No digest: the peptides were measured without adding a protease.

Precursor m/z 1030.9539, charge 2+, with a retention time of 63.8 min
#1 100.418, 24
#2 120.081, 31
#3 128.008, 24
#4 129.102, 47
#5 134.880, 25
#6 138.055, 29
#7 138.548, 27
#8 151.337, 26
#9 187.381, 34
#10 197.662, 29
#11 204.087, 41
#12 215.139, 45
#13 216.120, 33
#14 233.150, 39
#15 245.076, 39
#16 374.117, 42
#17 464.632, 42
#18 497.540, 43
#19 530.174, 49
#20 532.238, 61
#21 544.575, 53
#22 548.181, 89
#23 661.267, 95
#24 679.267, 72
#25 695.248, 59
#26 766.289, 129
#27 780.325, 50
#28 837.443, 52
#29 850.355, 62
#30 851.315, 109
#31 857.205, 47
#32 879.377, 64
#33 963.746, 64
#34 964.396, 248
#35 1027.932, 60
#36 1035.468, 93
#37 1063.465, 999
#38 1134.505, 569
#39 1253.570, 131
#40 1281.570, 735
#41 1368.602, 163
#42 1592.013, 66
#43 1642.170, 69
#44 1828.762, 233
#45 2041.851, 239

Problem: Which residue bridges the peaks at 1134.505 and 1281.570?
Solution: The gap equals 147.065 and corresponds to phenylalanine (F), which has a residue mass of 147.068.

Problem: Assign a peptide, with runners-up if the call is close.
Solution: YRDEDGDLVAFSSDEELT
Assignment confidence: 99%
Other candidates: none

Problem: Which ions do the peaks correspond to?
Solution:
- 120.081: imm. F
- 215.139: y2-H2O
- 233.150: y2
- 245.076: int. DE
- 374.117: int. DEE
- 532.238: b9++
- 679.267: b5
- 780.325: y7
- 850.355: b15++
- 851.315: b7
- 964.396: b8
- 1035.468: a9
- 1063.465: b9
- 1134.505: b10
- 1253.570: a11
- 1281.570: b11
- 1368.602: b12
- 1828.762: b16

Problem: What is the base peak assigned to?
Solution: That peak, m/z 1063.465, is b9: the first 9 residues (YRDEDGDLV), charge 1+.

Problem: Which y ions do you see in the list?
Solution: y2 and y7.

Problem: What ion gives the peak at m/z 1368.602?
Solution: m/z 1368.602 is due to b12, that is, the first 12 residues (YRDEDGDLVAFS), charge 1+.